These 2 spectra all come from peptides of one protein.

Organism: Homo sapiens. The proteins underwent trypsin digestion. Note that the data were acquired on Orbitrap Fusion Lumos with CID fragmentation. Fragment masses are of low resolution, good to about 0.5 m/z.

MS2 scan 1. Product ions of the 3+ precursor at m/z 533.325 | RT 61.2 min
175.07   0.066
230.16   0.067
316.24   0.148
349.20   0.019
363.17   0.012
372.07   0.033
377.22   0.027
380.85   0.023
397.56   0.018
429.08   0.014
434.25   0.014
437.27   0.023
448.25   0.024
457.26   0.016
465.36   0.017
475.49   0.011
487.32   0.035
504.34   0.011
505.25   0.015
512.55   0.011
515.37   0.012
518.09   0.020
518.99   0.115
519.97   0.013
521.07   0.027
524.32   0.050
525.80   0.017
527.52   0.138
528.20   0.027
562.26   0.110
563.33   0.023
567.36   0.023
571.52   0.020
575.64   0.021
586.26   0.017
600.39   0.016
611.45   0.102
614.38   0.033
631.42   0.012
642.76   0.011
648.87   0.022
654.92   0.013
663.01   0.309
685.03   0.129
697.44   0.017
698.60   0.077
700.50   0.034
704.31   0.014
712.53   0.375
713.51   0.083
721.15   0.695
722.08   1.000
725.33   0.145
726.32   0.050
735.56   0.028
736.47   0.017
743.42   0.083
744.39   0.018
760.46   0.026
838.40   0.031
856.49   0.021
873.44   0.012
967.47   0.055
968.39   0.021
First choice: [+229.1629]-FANYIEK[+229.1629]VR
Estimated confidence: firm
Peak identities: y1 175.07 | y3²⁺ 316.24 | b1 377.22 | y4²⁺ 380.85 | y5²⁺ 437.27 | b2 448.25 | y6²⁺ 518.99 | precursor-H2O³⁺ 527.52 | b3 562.26 | b3 isotope 563.33 | y8²⁺ 611.45 | y3-NH3 614.38 | b7²⁺ 663.01 | b8²⁺ 712.53 | b4 725.33 | b4 isotope 726.32 | y4-NH3 743.42 | y4-NH3 isotope 744.39 | y4 760.46 | b5 838.40 | y5-NH3 856.49 | b6 967.47 | b6 isotope 968.39

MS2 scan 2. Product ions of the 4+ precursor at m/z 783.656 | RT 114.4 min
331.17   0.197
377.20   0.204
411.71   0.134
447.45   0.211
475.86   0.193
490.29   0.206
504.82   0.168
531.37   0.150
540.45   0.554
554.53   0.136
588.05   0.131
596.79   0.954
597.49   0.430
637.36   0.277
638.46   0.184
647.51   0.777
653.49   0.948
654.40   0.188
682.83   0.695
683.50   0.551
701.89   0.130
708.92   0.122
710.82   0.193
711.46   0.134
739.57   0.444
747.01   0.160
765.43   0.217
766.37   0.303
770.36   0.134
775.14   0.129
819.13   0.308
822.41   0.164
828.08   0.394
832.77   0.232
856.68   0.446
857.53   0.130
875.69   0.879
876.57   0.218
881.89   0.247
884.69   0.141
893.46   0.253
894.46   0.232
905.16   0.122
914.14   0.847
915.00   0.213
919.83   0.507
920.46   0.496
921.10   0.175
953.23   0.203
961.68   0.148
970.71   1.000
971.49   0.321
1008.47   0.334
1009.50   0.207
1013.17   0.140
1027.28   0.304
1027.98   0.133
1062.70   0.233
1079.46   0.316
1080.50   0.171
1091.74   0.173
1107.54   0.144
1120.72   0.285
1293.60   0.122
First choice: [+229.1629]-TPSSYGAGELLDFSLADAVNQEFLTTR
Estimated confidence: firm
Peak identities: b1 331.17 | y3 377.20 | y4 490.29 | y8²⁺ 504.82 | y5 637.36 | y11²⁺ 647.51 | y12²⁺ 682.83 | y13²⁺ 739.57 | b5 765.43 | y6 766.37 | b14-H2O²⁺ 819.13 | b6 822.41 | b14²⁺ 828.08 | y15²⁺ 856.68 | b15-H2O²⁺ 875.69 | b15²⁺ 884.69 | b7 893.46 | y7 894.46 | y16²⁺ 914.14 | b16²⁺ 919.83 | y17²⁺ 970.71 | y8 1008.47 | y8 isotope 1009.50 | b18²⁺ 1013.17 | y18²⁺ 1027.28 | b19²⁺ 1062.70 | b9 1079.46 | b9 isotope 1080.50 | y19²⁺ 1091.74 | y9 1107.54 | y11 1293.60

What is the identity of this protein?
Desmin (DES, P17661).

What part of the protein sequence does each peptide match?
TPSSYGAGELLDFSLADAVNQEFLTTR (79-105), FANYIEKVR (119-127).

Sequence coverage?
Together they cover 36 out of 470 residues (8%).